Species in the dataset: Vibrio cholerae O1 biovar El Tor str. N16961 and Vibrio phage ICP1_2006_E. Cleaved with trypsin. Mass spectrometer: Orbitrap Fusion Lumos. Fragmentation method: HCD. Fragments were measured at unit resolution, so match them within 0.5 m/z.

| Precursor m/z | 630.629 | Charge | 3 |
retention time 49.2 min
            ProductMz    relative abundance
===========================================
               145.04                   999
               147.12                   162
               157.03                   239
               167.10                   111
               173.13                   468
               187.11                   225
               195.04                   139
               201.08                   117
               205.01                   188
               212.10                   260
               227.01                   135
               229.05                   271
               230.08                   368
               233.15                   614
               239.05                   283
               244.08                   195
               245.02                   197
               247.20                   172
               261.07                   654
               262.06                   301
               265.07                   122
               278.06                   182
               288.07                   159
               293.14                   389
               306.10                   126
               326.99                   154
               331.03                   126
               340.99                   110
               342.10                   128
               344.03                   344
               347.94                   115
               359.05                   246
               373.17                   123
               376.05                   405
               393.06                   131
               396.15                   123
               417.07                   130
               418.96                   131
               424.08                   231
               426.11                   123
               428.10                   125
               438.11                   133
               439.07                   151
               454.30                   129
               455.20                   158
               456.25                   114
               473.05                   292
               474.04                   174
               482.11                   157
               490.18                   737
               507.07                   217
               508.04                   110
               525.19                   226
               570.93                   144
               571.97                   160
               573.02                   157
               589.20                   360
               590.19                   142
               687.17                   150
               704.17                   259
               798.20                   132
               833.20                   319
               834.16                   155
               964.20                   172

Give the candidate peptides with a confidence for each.
  TATKPYYTMEDVNNDK 99%

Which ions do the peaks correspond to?
a_2 (145.04); y_1 (147.12); b_2 (173.13); y_2-H2O (244.08); y_2-NH3 (245.02); y_2 (262.06); y_3-NH3 (359.05); y_3 (376.05); y_7^2 (417.07); y_4 (490.18); y_5 (589.20); y_5 M+1 (590.19); y_6-NH3 or y_11-H2O^2 (687.17); y_6 (704.17); y_7 (833.20); y_7 M+1 (834.16)

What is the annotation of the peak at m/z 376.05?
The ion at m/z 376.05 is y_3, corresponding to the last 3 residues (NDK), charge 1+.